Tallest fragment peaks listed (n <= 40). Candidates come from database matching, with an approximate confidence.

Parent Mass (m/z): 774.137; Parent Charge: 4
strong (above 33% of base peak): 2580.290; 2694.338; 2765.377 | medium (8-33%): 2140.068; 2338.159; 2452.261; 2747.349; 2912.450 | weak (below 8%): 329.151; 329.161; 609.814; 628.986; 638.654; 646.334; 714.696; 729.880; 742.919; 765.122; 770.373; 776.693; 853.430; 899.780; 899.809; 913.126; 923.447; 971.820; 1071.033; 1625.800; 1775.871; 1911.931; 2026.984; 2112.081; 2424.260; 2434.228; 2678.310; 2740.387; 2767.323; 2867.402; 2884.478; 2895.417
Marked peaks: 329.151: y2, 1775.871: b16, 2026.984: b18, 2112.081: a19, 2140.068: b19, 2338.159: b21, 2434.228: b22-NH3, 2580.290: b23, 2694.338: b24, 2747.349: b25-H2O, 2765.377: b25, 2895.417: b26-NH3, 2912.450: b26
Rank 1: IMRSTSEIAMDRLAEAHNLPTIENAFY (0.90)
Theoretical neutral mass: 3092.5059 Da
Share of listed intensity explained: 72%
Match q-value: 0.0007
Stretches of unproven order: I1-A16, H17-N18, P20-T21, I22-E23

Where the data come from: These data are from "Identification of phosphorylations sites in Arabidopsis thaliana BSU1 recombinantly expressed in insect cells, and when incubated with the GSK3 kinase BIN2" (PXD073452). The sample is from Arabidopsis thaliana. The protease here was chymotrypsin.